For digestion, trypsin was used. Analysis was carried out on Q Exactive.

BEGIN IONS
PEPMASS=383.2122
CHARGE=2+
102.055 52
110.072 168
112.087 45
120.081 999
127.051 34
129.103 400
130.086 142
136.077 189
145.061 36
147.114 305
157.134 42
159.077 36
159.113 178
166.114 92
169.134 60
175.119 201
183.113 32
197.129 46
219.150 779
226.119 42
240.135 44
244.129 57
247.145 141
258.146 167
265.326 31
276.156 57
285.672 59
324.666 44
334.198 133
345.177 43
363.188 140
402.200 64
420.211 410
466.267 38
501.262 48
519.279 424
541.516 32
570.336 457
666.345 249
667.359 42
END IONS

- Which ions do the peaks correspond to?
  imm(E) = 102.055, imm(F) = 120.081, int. GS-H2O = 127.051, y1-H2O = 129.103, y1-NH3 = 130.086, int. GS = 145.061, y1 = 147.114, a2 = 219.150, int. VGS-H2O = 226.119, int. VGS = 244.129, b2 = 247.145, y2-H2O = 258.146, y2 = 276.156, y3-H2O = 345.177, y3 = 363.188, y4-H2O = 402.200, y4 = 420.211, y5-H2O = 501.262, y5 = 519.279, y6 = 666.345

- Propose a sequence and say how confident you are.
  VFVGSEK [99%]

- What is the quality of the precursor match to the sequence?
  The calculated m/z comes out at 383.2107, for an error of +3.9 ppm.